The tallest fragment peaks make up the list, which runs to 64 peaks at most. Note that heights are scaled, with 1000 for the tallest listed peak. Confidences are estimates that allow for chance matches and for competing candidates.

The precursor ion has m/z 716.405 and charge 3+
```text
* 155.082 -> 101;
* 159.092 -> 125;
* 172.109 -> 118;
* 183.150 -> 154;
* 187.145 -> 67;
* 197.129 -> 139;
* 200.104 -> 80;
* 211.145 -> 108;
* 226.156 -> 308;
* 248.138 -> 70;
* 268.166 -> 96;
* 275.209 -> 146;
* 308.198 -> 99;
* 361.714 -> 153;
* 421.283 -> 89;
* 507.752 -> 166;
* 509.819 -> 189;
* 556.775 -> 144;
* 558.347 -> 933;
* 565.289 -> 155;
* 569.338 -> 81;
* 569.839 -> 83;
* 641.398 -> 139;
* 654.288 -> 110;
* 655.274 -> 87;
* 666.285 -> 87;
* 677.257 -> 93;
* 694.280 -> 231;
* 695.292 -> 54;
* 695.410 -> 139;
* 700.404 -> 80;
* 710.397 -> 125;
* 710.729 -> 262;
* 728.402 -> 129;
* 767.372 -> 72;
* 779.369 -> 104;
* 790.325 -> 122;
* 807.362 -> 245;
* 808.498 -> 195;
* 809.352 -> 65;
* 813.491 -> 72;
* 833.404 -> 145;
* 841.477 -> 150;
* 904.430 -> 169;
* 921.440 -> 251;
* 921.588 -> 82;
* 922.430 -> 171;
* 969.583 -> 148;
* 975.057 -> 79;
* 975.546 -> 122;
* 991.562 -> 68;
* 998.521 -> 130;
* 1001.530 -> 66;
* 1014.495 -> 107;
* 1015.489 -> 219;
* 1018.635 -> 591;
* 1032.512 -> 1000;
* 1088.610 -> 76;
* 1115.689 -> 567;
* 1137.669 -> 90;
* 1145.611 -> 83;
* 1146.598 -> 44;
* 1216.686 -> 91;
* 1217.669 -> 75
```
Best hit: QASQQELPKPPILSGYLKK with a sodium ion in place of a proton (+21.982 Da) (unlocalised) - 0.90
Protein's organism: Dictyostelium discoideum
Neutral mass: 2146.193 Da
Assignments:
mz,ion
275.209,y2
695.410,y6
808.498,y7
921.588,y8
1018.635,y9
509.819,y9++
1115.689,y10
558.347,y10++
200.104,b2
694.280,b6
807.362,b7
1032.512,b9
565.289,b10++
677.257,b6-NH3
1014.495,b9-H2O
1015.489,b9-NH3
507.752,b9-H2O++
556.775,b10-NH3++
172.109,a2
666.285,a6
779.369,a7
710.397,precursor-H2O+++
710.729,precursor-NH3+++
183.150,internal LP-CO
211.145,internal LP
226.156,internal PK
308.198,internal PPI
421.283,internal PPIL

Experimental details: Sample from Dictyostelium discoideum. The peptides result from digestion with trypsin. Acquisition details: instrument Q Exactive, fragmentation HCD.